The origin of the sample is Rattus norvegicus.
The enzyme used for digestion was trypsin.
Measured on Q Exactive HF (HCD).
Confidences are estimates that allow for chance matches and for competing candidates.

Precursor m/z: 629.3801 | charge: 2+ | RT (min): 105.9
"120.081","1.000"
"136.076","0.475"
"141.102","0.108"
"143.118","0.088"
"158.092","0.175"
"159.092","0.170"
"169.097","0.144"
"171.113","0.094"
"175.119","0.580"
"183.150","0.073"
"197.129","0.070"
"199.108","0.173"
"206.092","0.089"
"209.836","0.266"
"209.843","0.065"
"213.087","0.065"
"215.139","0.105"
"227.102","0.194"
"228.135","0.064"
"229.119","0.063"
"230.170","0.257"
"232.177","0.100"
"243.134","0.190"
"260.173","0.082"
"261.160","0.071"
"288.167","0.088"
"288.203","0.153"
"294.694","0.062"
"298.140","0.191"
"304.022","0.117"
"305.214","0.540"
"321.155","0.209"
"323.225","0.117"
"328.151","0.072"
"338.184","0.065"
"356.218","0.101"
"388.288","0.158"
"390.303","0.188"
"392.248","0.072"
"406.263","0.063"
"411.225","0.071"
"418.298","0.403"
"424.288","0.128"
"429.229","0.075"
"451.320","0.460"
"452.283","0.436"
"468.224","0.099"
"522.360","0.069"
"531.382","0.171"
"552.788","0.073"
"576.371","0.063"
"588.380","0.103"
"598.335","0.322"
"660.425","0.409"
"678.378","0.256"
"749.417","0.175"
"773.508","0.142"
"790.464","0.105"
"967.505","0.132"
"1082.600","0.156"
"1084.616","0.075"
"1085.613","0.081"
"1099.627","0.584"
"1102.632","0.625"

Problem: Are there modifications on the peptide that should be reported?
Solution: Yes, this peptide has a TMTpro tag on the N-terminus.

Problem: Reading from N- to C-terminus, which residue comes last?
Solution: Arginine, i.e. R.

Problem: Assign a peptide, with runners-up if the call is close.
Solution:
1. [+304.2071]-LLELFYR, 99%

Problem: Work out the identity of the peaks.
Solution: 120.081 [imm(F)], 136.076 [imm(Y)], 158.092 [y1-NH3], 175.119 [y1], 305.214 [cleaved tag], 321.155 [y2-NH3], 338.184 [y2], 356.218 [LEL internal], 390.303 [a1], 418.298 [b1], 468.224 [y3-NH3], 531.382 [b2], 598.335 [y4], 660.425 [b3], 773.508 [b4]